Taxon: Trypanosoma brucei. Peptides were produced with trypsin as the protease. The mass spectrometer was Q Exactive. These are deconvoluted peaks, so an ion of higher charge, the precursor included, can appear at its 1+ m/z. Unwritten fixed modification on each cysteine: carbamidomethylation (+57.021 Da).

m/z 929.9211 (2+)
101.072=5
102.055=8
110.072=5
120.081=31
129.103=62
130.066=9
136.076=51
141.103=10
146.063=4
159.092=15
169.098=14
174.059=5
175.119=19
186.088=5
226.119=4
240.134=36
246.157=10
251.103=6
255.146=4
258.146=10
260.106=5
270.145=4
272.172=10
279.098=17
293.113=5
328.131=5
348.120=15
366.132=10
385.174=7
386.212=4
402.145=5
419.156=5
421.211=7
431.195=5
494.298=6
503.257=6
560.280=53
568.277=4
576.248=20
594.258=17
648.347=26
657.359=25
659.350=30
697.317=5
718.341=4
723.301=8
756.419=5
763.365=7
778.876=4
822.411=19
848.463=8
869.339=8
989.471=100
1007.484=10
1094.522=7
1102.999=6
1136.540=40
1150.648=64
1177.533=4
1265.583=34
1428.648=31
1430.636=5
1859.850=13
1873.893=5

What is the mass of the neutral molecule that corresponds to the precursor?
Taking the proton mass 1.00728 off the m/z and then multiplying by 2 gives 1857.828 Da.

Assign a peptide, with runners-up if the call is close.
(ac)-MEKYEFPEDYVNPR, probability 99%

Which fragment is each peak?
mz,ion
175.12,y1
272.17,y2
386.21,y3
648.35,y5
763.37,y6
989.47,y8
1136.54,y9
1265.58,y10
1428.65,y11
778.88,y12^2
174.06,b1
431.20,b3
594.26,b4
723.30,b5
255.15,y2-NH3
576.25,b4-H2O
146.06,a1
240.13,EK-H2O internal
251.10,DY-CO internal
258.15,EK internal
279.10,DY internal
293.11,YE internal
421.21,EKY internal
568.28,KYEF internal
102.06,imm E
120.08,imm F
136.08,imm Y

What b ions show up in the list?
b1, b3, b4 and b5.

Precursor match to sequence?
Calculation gives m/z 929.9195, hence an error of +1.8 ppm.

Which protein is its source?
Prefoldin subunit 3 (Tb07.8P12.860, Q57TZ7), residues 1 to 14.

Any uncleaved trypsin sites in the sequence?
1 skipped, after K3.